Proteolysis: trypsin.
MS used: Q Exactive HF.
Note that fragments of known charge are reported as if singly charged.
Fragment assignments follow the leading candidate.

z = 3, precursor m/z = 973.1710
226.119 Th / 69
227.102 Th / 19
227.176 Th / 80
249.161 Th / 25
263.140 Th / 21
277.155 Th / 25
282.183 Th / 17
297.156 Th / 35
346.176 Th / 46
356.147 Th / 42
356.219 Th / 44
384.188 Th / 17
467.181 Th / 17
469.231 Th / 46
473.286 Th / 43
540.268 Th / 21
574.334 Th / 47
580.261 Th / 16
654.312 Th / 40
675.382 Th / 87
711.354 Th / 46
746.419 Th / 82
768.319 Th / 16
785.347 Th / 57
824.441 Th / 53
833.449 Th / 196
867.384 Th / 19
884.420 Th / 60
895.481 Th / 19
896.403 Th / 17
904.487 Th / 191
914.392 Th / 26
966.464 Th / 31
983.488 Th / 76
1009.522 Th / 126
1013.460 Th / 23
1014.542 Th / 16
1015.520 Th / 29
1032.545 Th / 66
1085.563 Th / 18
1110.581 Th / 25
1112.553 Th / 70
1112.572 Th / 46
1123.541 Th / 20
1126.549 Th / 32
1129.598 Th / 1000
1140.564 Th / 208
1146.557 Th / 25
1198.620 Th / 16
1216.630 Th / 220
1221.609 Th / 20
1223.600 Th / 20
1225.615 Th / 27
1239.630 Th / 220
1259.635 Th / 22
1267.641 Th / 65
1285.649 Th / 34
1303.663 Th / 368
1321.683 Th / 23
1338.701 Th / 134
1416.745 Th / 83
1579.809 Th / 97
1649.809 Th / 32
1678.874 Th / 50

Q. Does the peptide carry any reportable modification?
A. The answer is no.

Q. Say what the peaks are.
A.
m/z 473.29: y(5)
m/z 574.33: y(6) +T
m/z 675.38: y(7) +T
m/z 746.42: y(8) +A
m/z 833.45: y(9) +S
m/z 904.49: y(10) +A
m/z 1032.55: y(11) +Q
m/z 1129.60: y(12) +P
m/z 1216.63: y(13) +S
m/z 1303.66: y(14) +S
m/z 1416.75: y(15) +L
m/z 1579.81: y(16) +Y
m/z 1678.87: y(17) +V
m/z 227.18: b(2) +LI
m/z 356.22: b(3) +E
m/z 711.35: b(6) +PEE
m/z 824.44: b(7) +I
m/z 895.48: b(8) +A
m/z 1009.52: b(9) +N
m/z 1140.56: b(10) +M
m/z 1239.63: b(11) +V
m/z 1338.70: b(12) +V
m/z 1014.54: y(11)-H2O
m/z 1015.52: y(11)-NH3
m/z 1112.57: y(12)-NH3
m/z 1198.62: y(13)-H2O
m/z 1285.65: y(14)-H2O
m/z 1123.54: b(10)-NH3
m/z 1321.68: b(12)-NH3
m/z 226.12: int PQ
m/z 227.10: int EP
m/z 249.16: int YL-CO
m/z 263.14: int VY
m/z 277.16: int YL
m/z 297.16: int PQA
m/z 356.15: int EPE
m/z 384.19: int SPQA
m/z 469.23: int IEPE
m/z 540.27: int PEEIA
m/z 654.31: int PEEIAN

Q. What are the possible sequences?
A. LIEPEEIANMVVYLSSPQASATTGGALR
Certainty: very strong, 99%
Close rivals: nothing close

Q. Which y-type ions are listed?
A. y5, y6, y7, y8, y9, y10, y11, y12, y13, y14, y15, y16 and y17.

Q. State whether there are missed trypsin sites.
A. No.

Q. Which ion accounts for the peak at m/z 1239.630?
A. That's b(11) at m/z 1239.630, in other words the first 11 residues (LIEPEEIANMV), charge 1+.

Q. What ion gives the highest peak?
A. m/z 1129.598 corresponds to y(12), i.e. the last 12 residues (PQASATTGGALR), charge 1+.